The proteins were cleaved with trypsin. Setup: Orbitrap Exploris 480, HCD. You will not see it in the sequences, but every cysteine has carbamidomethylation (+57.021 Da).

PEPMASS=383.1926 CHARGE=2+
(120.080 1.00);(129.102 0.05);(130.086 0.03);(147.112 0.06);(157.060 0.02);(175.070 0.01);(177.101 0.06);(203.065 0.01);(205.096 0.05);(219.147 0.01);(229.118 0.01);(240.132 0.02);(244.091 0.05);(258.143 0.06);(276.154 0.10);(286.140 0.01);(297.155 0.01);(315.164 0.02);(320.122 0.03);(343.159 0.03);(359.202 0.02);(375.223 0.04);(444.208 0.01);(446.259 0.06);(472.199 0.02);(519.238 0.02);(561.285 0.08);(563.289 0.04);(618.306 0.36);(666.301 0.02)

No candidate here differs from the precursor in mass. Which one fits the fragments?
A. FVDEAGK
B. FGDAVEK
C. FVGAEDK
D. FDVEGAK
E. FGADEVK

B fits best.

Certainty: almost certain, 99%
Peak labels: immonium F = 120.08, y1-H2O = 129.10, y1-NH3 = 130.09, y1 = 147.11, a2 = 177.10, b2 = 205.10, VE internal = 229.12, GDA internal = 244.09, y2-H2O = 258.14, y2 = 276.15, DAV internal = 286.14, b3 = 320.12, GDAV internal = 343.16, y3 = 375.22, y4 = 446.26, y5 = 561.29, y6 = 618.31